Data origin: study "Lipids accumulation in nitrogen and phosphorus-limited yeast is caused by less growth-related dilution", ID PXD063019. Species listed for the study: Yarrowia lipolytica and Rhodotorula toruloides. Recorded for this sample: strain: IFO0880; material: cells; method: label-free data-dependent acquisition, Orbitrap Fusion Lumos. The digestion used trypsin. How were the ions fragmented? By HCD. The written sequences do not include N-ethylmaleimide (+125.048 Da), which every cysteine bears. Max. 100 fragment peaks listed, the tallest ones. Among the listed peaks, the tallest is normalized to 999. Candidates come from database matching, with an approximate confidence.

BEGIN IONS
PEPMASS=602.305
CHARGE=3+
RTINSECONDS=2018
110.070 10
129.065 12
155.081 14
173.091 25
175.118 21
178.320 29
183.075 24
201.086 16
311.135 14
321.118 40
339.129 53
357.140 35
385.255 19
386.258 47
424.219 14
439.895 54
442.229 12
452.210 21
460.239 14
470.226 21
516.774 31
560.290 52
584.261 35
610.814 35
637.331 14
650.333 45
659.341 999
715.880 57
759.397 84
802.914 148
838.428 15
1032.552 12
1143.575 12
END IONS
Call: EASSLPTSPSSESTLRR
Estimated confidence: confident
Calculated monoisotopic mass: 1803.8963 Da | Taxon: Rhodotorula toruloides | Stretches of unproven order: P9-R16
Peaks accounted for:
  173.091 a2
  175.118 y1
  183.075 b2-H2O
  201.086 b2
  357.140 b4-H2O
  470.226 b5-H2O
  516.774 y9^2
  560.290 y10^2
  610.814 y11^2
  650.333 y12-H2O^2
  659.341 y12^2
  715.880 y13^2
  759.397 y14^2
  802.914 y15^2
  838.428 y16^2